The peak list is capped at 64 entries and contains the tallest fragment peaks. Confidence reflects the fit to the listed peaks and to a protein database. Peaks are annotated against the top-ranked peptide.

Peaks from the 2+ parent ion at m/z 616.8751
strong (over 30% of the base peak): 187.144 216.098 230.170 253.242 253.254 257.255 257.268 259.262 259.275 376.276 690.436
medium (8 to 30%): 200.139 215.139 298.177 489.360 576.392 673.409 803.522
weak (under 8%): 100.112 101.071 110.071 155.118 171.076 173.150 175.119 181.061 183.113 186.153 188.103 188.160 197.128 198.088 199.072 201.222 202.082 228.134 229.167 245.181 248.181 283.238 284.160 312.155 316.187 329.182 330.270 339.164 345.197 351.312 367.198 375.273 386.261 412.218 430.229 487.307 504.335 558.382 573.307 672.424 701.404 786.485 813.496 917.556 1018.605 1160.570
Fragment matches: 376.276 y1, 489.360 y2, 576.392 y3, 690.436 y4, 803.522 y5, 917.556 y6, 1018.605 y7, 215.139 b2, 316.187 b3, 430.229 b4, 558.382 y3-H2O, 672.424 y4-H2O, 673.409 y4-NH3, 786.485 y5-NH3, 197.128 b2-H2O, 298.177 b3-H2O, 412.218 b4-H2O, 187.144 a2, 329.182 internal ITN, 230.170 cleaved tag
Putative peptide: TITNINSIK[TMT6plex], secure, 99%
Precursor mass error: +1.4 ppm
Bonds covered: 7 of 8
Source protein: Uncharacterized protein (MGAL_10B022346, A0A8B6ETT5)
Position in protein: 1413-1421
Taxon: Mytilus galloprovincialis
Measured neutral mass: 1231.736 Da

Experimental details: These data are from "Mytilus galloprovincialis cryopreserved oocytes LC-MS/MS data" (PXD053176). The origin of the sample is Mytilus galloprovincialis. Sample details: material: oocytes; multiplexed conditions: seawater control, DMSO 1.5 M, ethylene glycol 1.5 M, each cryoprotectant with flash freezing or monitored slow freezing; fraction: 4. The sample was digested using trypsin. Instrument of acquisition: LTQ Orbitrap Elite.